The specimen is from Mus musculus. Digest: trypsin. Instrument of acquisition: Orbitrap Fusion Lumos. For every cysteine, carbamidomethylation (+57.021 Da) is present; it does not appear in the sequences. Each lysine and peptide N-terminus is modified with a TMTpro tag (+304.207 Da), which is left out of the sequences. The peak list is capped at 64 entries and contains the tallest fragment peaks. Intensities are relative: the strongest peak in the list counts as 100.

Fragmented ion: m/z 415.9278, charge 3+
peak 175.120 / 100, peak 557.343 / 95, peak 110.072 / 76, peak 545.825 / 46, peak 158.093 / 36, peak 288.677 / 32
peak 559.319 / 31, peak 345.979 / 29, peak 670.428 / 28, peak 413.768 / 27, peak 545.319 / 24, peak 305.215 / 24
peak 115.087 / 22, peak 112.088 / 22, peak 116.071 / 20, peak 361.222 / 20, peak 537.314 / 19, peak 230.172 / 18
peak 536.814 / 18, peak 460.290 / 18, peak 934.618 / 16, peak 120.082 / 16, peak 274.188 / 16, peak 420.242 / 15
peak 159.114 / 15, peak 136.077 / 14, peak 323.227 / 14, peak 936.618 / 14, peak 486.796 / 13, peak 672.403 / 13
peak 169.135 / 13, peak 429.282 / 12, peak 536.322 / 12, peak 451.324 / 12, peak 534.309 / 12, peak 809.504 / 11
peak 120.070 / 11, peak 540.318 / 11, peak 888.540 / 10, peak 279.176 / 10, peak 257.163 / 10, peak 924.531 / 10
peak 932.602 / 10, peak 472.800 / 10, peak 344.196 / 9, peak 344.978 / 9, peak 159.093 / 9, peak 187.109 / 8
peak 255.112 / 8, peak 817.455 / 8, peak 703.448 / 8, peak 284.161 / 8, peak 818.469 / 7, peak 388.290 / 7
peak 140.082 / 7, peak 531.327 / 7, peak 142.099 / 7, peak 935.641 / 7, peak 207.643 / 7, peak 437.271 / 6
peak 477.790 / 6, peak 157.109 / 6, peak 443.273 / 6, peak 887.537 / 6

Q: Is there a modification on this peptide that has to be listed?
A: None.

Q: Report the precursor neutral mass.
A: The value is 1244.762 Da, the product of (m/z − 1.00728) and 3.

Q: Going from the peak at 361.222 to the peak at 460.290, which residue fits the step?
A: Between the peaks lies a gap of 99.068, matching valine (V), for which the residue mass is 99.068.

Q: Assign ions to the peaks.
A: y1+ +R (175.120) | y2+ +V (274.188) | y3+ +S (361.222) | y4+ +V (460.290) | y5+ +P (557.343) | y5++ (279.176) | y6+ +L (670.428) | y7++ +R (413.768) | b1+ +D (420.242) | b2++ +R (288.677) | b6++ (486.796) | y1-H2O+ (157.109) | y1-NH3+ (158.093) | y2-NH3+ (257.163) | y3-NH3+ (344.196) | y5-NH3+ (540.318) | y7-NH3+ (809.504) | b2-NH3+ (559.319) | b3-NH3+ (672.403) | b6-H2O++ (477.790) | internal VS-CO (159.114) | internal VS (187.109) | internal PVS (284.161) | Imm-R-NH3 (112.088) | intact tag (305.215)

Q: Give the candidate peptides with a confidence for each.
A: DRLPVSVR
Probability correct: 0.99
Other contenders: none